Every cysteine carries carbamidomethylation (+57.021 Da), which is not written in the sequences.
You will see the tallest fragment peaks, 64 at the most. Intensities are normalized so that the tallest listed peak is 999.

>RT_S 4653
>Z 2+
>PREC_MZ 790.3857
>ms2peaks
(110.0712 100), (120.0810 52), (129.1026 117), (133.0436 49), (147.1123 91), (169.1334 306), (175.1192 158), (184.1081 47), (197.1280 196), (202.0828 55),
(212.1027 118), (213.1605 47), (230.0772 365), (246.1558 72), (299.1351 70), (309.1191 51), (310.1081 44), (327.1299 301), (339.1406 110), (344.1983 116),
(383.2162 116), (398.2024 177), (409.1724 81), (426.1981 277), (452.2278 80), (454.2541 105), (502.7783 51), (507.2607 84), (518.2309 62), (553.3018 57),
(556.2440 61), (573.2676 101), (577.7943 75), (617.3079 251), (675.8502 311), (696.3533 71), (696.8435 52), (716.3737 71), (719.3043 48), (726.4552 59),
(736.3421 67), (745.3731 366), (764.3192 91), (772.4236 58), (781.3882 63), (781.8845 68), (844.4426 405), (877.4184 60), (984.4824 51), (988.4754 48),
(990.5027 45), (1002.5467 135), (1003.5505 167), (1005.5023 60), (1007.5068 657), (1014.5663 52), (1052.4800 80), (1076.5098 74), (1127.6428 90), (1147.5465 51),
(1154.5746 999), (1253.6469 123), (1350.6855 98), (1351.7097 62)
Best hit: DNPVFYVQYAHAR
Certainty: 0.99
Next best: n/a
PTMs: none
Monoisotopic mass: 1578.7579 Da
Precursor mass error: -0.7 ppm
Cleavages seen: 10 of 12
Observed mass: 1578.757 Da
Peak annotations:
110.0712 imm H
120.0810 imm F
169.1334 PV-CO internal
175.1192 y1+
184.1081 NP-CO internal
197.1280 PV internal
202.0828 a2+
212.1027 NP internal
230.0772 b2+
246.1558 y2+
299.1351 a3+
309.1191 b3-H2O+
327.1299 b3+
344.1983 PVF internal
383.2162 y3+
398.2024 a4+
409.1724 b4-NH3+
426.1981 b4+
454.2541 y4+
507.2607 PVFY internal
556.2440 b5-NH3+
573.2676 b5+
577.7943 y9++
675.8502 y11++
719.3043 b6-NH3+
745.3731 y6+
781.3882 precursor-H2O++
781.8845 precursor-H2O++ M+1
844.4426 y7+
1007.5068 y8+
1154.5746 y9+
1253.6469 y10+
1350.6855 y11+

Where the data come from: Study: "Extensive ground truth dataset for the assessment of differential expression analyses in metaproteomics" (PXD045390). Protein digestion was performed with trypsin. Acquisition details: instrument Orbitrap Exploris 480, fragmentation HCD.